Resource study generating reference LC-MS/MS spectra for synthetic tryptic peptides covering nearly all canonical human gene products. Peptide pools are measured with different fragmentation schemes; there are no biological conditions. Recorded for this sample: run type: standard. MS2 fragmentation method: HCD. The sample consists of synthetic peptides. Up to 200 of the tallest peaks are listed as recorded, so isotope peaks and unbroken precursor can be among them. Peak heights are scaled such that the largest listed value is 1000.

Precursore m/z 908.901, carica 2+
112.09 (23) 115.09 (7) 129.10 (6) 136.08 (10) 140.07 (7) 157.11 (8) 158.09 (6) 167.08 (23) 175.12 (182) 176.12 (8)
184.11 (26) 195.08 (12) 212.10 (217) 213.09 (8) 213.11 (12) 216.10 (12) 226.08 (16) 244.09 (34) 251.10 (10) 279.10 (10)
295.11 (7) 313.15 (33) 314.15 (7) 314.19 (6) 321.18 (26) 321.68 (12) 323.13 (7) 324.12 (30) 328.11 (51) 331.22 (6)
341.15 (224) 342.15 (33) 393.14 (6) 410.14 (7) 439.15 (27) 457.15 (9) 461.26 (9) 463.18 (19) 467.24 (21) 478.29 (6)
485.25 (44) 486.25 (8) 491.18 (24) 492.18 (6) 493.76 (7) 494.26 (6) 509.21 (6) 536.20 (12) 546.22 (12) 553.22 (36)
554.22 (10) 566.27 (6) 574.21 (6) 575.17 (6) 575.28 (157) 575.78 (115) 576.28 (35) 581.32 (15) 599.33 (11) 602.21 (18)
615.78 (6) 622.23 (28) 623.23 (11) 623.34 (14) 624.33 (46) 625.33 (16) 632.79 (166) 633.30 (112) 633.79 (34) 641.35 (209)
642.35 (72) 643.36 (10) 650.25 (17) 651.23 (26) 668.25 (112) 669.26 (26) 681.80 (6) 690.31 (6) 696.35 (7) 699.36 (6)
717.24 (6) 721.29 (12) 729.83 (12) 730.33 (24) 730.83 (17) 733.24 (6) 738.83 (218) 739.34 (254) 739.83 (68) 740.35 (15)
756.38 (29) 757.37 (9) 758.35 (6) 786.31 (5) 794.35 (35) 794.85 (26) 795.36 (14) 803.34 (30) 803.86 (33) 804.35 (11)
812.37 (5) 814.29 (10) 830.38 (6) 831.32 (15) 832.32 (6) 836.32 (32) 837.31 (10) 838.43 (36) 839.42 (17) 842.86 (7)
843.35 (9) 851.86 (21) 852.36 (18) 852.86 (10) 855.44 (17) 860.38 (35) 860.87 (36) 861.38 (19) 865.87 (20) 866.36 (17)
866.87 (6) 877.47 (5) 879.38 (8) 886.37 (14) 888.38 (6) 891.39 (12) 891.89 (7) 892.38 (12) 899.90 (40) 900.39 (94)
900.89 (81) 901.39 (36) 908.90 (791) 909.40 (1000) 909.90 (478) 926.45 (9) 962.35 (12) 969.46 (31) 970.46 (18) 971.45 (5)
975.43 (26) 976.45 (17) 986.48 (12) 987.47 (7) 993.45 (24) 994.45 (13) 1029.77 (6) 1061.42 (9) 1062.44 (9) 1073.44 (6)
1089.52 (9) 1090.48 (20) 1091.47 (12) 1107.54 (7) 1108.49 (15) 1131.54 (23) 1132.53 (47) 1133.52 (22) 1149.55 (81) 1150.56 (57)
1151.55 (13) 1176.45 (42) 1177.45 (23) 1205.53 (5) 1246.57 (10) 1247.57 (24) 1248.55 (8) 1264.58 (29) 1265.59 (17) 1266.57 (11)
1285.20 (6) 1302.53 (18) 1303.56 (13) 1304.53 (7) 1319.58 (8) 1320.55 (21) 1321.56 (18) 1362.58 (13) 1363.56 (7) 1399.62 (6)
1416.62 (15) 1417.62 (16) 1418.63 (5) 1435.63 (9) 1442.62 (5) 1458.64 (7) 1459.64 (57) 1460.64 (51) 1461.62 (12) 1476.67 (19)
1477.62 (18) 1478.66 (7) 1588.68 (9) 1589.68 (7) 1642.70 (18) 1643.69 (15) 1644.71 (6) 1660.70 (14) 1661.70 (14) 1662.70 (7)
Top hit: PNEPDDYMVDYFRR
Probability correct: 0.99
Chemical formula: C80H113N21O26S | Calculated mass: 1815.7886 Da | Measured neutral mass: 1815.787 Da
Fragment ions: 112.09 (imm(R-NH3)) | 136.08 (imm(Y)) | 157.11 (y1-H2O) | 158.09 (y1-NH3) | 175.12 (y1) | 176.12 (y1 M+1) | 184.11 (a2) | 195.08 (b2-NH3) | 212.10 (b2) | 213.09 (internal-PD) | 213.11 (b2 M+1) | 216.10 (internal-NE-CO) | 226.08 (internal-NE-H2O) | 244.09 (internal-NE) | 251.10 (internal-DY-CO) | 279.10 (internal-DY) | 295.11 (internal-YM) | 313.15 (a3) | 314.15 (a3 M+1) | 314.19 (y2-NH3) | 323.13 (b3-H2O) | 324.12 (b3-NH3) | 328.11 (internal-PDD) | 331.22 (y2) | 341.15 (b3) | 342.15 (b3 M+1) | 410.14 (internal-DYM) | 457.15 (internal-EPDD) | 461.26 (y3-NH3) | 467.24 (internal-YFR) | 478.29 (y3) | 491.18 (internal-PDDY) | 492.18 (internal-PDDY M+1) | 509.21 (internal-DYMV) | 536.20 (b5-NH3) | 553.22 (b5) | 566.27 (y8-H2O++) | 575.28 (y8++) | 575.78 (y8++ M+1) | 576.28 (y8++ M+2) | 623.34 (y4-H2O) | 632.79 (y9++) | 633.30 (y9++ M+1) | 633.79 (y9++ M+2) | 641.35 (y4) | 642.35 (y4 M+1) | 643.36 (y4 M+2) | 651.23 (b6-NH3) | 668.25 (b6) | 669.26 (b6 M+1) | 690.31 (y10++) | 721.29 (internal-PDDYMV) | 729.83 (y11-H2O++) | 738.83 (y11++) | 739.34 (y11++ M+1) | 739.83 (y11++ M+2) | 756.38 (y5) | 757.37 (y5 M+1) | 794.35 (y12-H2O++) | 794.85 (y12-H2O++ M+1) | 814.29 (b7-NH3) | 851.86 (y13-NH3++) | 852.36 (y13-NH3++ M+1) | 852.86 (y13-NH3++ M+2) | 855.44 (y6) | 860.38 (y13++) | 860.87 (y13++ M+1) | 861.38 (y13++ M+2) | 899.90 (precursor-H2O++) | 900.39 (precursor-NH3++) | 900.89 (precursor-NH3++ M+1) | 901.39 (precursor-NH3++ M+2) | 908.90 (precursor++) | 909.40 (precursor++ M+1) | 909.90 (precursor++ M+2) | 962.35 (b8) | 969.46 (y7-NH3) | 970.46 (y7-NH3 M+1) | 986.48 (y7) | 1061.42 (b9) | 1131.54 (y8-H2O) | 1132.53 (y8-NH3) | 1149.55 (y8) | 1150.56 (y8 M+1) | 1176.45 (b10) | 1177.45 (b10 M+1) | 1246.57 (y9-H2O) | 1264.58 (y9) | 1265.59 (y9 M+1) | 1362.58 (y10-NH3) | 1458.64 (y11-H2O) | 1459.64 (y11-NH3) | 1460.64 (y11-NH3 M+1) | 1476.67 (y11) | 1588.68 (y12-NH3) | 1589.68 (y12-NH3 M+1)